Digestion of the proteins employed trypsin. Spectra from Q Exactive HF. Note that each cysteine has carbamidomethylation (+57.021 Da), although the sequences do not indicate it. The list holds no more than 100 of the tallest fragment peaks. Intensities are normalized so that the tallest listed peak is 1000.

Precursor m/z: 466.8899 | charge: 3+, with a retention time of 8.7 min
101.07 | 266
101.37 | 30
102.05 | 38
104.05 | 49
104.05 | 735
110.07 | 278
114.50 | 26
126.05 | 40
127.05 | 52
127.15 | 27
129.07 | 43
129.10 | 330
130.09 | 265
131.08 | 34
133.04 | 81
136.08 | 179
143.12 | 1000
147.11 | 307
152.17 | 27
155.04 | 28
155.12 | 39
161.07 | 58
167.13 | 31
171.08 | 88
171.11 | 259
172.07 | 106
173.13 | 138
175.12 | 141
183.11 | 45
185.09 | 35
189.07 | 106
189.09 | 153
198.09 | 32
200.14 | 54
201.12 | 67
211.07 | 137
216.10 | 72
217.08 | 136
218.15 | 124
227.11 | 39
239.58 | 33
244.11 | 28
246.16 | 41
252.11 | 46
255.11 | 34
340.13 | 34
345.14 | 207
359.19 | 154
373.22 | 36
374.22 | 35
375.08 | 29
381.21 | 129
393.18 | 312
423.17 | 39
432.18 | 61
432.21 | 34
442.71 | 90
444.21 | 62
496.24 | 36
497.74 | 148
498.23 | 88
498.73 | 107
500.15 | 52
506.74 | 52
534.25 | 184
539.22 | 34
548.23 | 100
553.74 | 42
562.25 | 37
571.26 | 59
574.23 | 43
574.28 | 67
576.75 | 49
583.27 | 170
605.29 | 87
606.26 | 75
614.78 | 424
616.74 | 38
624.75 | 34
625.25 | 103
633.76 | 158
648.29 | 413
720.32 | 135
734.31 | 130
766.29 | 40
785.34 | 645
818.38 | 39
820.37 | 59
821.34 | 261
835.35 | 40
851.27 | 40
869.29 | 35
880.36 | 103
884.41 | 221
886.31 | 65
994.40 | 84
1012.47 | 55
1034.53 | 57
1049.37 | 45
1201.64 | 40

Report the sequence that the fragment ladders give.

The precursor at m/z 466.8899 with charge 3+ has a neutral mass of 1397.648 Da.

y series, C-terminal end first, starting from the mass of water plus a proton (19.018):
y1 175.12: +156.10 = R
y2 246.16: +71.04 = A
y3 374.22: +128.06 = Q
y4 534.25: +160.03 = C(+57.02)
y5 648.29: +114.04 = N
y6 785.34: +137.05 = H
y7 884.41: +99.07 = V
y8 1012.47: +128.06 = Q
From the end of the y ladder to the whole peptide (MH+): 386.19 = an unassigned stretch

Together the steps give {386.19}QVHNCQAR, with each open stretch written as its mass.

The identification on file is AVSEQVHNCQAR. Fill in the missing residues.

- AVSE: calculated 386.180, observed 386.19
The peptide's calculated mass is 1397.647 Da.

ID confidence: near certain, 99%
Labelled peaks: immonium Q = 101.07; immonium E = 102.05; immonium H = 110.07; immonium C(cam) = 133.04; a2+ = 143.12; b2+ = 171.11; y1+ = 175.12; y2+ = 246.16; int(SEQ) = 345.14; y3+ = 374.22; y6++ = 393.18; y7++ = 442.71; int(VSEQ) = 444.21; y8++ = 506.74; y4+ = 534.25; y9-H2O++ = 562.25; y9++ = 571.26; y10-NH3++ = 606.26; y10++ = 614.78; y5+ = 648.29; y6+ = 785.34; y7+ = 884.41; y8+ = 1012.47